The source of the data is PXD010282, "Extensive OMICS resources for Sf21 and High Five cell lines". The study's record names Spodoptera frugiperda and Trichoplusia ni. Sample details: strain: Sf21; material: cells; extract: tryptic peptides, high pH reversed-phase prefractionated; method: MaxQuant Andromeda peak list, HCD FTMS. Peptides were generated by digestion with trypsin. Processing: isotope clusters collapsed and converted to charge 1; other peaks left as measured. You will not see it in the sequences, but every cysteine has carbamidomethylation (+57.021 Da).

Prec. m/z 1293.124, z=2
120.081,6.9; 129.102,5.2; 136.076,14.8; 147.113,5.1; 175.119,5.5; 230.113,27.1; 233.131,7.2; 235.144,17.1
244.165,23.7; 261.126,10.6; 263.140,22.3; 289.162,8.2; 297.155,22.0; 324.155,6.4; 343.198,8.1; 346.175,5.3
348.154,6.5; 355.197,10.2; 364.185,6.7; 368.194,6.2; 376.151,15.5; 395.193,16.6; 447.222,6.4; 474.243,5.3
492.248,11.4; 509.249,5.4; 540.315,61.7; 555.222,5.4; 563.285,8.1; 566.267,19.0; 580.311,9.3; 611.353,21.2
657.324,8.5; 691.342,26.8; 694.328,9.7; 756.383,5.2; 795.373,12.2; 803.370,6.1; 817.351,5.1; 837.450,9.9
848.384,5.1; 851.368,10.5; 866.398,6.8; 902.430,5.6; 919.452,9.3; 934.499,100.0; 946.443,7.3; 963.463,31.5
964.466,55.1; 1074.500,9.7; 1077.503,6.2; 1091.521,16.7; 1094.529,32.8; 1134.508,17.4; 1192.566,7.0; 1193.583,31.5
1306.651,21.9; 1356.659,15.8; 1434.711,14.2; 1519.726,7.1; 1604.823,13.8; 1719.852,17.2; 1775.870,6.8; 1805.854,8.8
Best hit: YVTQIENAFYYVCPPEAPAQPK, probability 0.99
Formula: C120H173N27O35S | Calculated monoisotopic mass: 2584.2308 Da | Explained intensity: 52% | Cleavages seen: 13 of 21 | Neutral mass: 2584.233 Da
Annotated peaks: 120.08: immonium F, 129.10: y1-H2O+, 136.08: immonium Y, 147.11: y1+, 230.11: internal TQ, 235.14: a2+, 244.17: y2+, 263.14: b2+, 297.16: internal PAQ, 324.16: internal PPE, 343.20: internal TQI, 346.18: b3-H2O+, 355.20: y3-NH3+, 364.19: b3+, 368.19: internal APAQ, 395.19: internal PPEA, 492.25: b4+, 540.32: y5+, 563.29: internal PPEAPA, 611.35: y6+, 837.45: y8+, 902.43: b8-NH3+, 919.45: b8+, 934.50: y9+, 1077.50: y10-NH3+, 1094.53: y10+, 1356.66: y12+, 1519.73: y13+